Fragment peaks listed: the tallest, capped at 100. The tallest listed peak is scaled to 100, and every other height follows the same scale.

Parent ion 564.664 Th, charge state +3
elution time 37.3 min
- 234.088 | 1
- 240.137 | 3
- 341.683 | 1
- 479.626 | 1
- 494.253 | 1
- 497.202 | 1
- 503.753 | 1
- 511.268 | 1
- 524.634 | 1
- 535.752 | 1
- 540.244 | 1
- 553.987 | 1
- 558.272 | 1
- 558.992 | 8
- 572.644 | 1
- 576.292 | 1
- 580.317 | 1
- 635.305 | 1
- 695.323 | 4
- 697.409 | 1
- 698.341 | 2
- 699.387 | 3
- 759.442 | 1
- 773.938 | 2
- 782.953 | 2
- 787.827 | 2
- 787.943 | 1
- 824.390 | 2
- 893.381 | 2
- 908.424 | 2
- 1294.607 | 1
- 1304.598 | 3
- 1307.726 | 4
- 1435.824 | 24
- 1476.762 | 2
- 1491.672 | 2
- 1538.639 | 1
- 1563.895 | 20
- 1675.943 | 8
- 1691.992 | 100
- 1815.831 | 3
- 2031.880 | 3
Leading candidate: KQKQNRPIPQWIR (fairly confident)
Mods: none; Chemical formula: C76H126N26O18; Calculated mass: 1690.9743 Da; Explained intensity: 30%; Backbone bonds with an ion: 5 of 12; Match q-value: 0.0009; Observed mass: 1690.970 Da; Residues the ladder does not order: Q4-I8, P9-I12
What each peak is: 699.387: y_5 | 1307.726: y_10 | 1435.824: y_11 | 1563.895: y_12 | 759.442: b_12++ | 341.683: y_5-NH3++ | 773.938: y_12-NH3++ | 240.137: b_2-NH3 | 558.992: prec-NH3+++

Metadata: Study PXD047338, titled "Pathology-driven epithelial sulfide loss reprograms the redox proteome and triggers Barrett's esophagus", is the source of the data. The sample analysed here came from Homo sapiens. Recorded for this sample: material: esophageal biopsy. Protease: trypsin. The instrument in this experiment was timsTOF Pro 2.